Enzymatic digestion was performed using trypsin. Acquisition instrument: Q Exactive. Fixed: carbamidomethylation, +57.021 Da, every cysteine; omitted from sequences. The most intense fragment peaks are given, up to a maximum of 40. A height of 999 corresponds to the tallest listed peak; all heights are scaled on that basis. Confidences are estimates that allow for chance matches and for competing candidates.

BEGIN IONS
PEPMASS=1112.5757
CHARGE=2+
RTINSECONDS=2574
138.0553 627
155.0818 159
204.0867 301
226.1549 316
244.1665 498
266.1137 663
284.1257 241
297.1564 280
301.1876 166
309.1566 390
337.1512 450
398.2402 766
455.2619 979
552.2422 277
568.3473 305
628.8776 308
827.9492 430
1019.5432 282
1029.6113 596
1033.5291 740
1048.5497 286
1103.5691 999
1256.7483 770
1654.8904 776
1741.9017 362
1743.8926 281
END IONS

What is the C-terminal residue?
Residue: lysine (K).

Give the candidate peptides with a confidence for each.
EGPAQSPGEDARPGPPLLGPGPK (almost certain)

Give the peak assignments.
int GP: 155.0818
y2-H2O: 226.1549
y2: 244.1665
b3-H2O: 266.1137
b3: 284.1257
int PAQ: 297.1564
y3: 301.1876
int GPGP: 309.1566
b4-H2O: 337.1512
y4: 398.2402
y5: 455.2619
b6-H2O: 552.2422
y6: 568.3473
y13²⁺: 628.8776
y17²⁺: 827.9492
y21²⁺: 1019.5432
y11: 1029.6113
prec-H2O²⁺: 1103.5691
y13: 1256.7483
y17: 1654.8904